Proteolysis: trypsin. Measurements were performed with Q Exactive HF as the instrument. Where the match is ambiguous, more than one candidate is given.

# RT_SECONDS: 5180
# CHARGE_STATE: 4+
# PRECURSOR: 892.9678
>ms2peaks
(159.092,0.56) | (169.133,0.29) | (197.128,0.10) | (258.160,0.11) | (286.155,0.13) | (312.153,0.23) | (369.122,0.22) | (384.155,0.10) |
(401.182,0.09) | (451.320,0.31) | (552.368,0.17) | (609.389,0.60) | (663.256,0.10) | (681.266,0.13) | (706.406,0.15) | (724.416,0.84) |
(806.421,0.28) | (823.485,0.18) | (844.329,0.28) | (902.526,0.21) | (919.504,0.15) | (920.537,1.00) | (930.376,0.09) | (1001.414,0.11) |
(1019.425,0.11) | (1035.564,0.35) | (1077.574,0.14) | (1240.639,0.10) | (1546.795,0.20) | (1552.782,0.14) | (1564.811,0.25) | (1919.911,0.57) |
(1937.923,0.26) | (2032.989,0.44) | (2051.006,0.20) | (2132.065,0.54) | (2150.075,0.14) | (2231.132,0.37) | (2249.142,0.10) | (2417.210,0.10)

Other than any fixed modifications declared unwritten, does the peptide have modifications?
Yes, it bears carbamidomethylation on C3, a TMTpro tag on K11 and a TMTpro tag on K26.

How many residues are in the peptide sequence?
Number of residues: 26.

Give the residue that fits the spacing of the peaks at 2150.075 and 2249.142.
Between the peaks lies a gap of 99.067, matching valine (V), for which the residue mass is 99.068.

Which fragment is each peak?
451.320  y1 +K(tmtpro)
552.368  y2 +T
609.389  y3 +G
724.416  y4 +D
823.485  y5 +V
920.537  y6 +P
1035.564  y7 +D
1019.425  b9
1564.811  b11 +IK(tmtpro)
1937.923  b14 +EED
2051.006  b15 +L
2150.075  b16 +V
2249.142  b17 +V
706.406  y4-H2O
902.526  y6-H2O
369.122  b3-NH3
681.266  b6-NH3
844.329  b7-NH3
930.376  b8-H2O
1001.414  b9-H2O
1546.795  b11-H2O
1919.911  b14-H2O
2032.989  b15-H2O
2132.065  b16-H2O
2231.132  b17-H2O
2417.210  b18-H2O
169.133  int(PV-CO)
197.128  int(PV)
258.160  int(VW-CO)
286.155  int(VW)
312.153  int(VDP)
401.182  int(WVD)
806.421  int(K(tmtpro)EED)
159.092  immonium W

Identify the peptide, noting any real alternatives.
1. QPC(cam)PSQYSAIK(tmtpro)EEDLVVWVDPVDGTK(tmtpro) (almost certain, 99%)